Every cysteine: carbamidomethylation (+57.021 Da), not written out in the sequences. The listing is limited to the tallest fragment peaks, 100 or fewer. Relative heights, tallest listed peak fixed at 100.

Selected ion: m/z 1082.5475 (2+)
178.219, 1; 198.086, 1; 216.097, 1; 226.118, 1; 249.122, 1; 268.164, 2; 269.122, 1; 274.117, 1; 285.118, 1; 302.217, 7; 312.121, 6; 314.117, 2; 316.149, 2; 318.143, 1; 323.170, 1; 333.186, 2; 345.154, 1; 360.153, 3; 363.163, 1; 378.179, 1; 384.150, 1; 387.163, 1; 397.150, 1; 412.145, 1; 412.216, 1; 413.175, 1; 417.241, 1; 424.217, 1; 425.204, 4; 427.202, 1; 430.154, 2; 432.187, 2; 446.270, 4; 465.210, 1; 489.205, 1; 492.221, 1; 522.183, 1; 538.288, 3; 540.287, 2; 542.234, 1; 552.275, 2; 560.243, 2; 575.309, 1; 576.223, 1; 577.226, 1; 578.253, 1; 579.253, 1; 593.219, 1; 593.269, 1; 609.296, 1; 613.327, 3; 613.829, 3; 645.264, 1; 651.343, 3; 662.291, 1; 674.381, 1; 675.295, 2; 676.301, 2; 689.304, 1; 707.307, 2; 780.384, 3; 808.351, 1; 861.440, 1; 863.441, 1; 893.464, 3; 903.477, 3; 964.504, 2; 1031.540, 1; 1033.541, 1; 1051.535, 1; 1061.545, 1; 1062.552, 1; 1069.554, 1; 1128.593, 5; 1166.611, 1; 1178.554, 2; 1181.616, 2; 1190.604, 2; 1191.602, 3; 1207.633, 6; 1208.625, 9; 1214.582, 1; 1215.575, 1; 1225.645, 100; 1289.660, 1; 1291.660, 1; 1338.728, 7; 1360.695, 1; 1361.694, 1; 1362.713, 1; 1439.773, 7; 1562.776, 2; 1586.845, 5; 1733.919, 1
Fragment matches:
- b3-H2O, 198.086
- b3, 216.097
- internal PQ, 226.118
- internal FT, 249.122
- b4-H2O, 269.122
- internal PPQ, 323.170
- y3, 333.186
- internal AGSF, 363.163
- b6-H2O, 413.175
- internal PPQT, 424.217
- y4, 446.270
- internal PPQTQ, 552.275
- b7-H2O, 560.243
- y5, 575.309
- b7, 578.253
- y11 2+, 613.327
- y11 2+ isotope, 613.829
- internal PPQTQV, 651.343
- y6, 674.381
- b8-H2O, 707.307
- b9-H2O, 808.351
- y8, 903.477
- y9, 1031.540
- y10, 1128.593
- y11-H2O, 1207.633
- y11-NH3, 1208.625
- y11, 1225.645
- y12, 1338.728
- y13, 1439.773
- y14, 1586.845
- y15, 1733.919
Call: GASAGSFFTIPPQTQVEIASR (very strong, 99%)
PTMs: none | Chemical formula: C96H150N26O31 | Precursor error: -7.2 ppm | Protein match: C4-type zinc ribbon domain-containing protein (Fjoh_0234, A5FNF0) | Organism: Flavobacterium johnsoniae | Neutral mass: 2163.080 Da | Order not shown by the fragments: G1-S3, A4-S6, T14-Q15, A19-R21

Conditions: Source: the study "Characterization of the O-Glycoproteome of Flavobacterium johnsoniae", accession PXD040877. The sample is from Flavobacterium johnsoniae UW101. Protein cleavage by trypsin. The mass spectrometer was Orbitrap Fusion Lumos.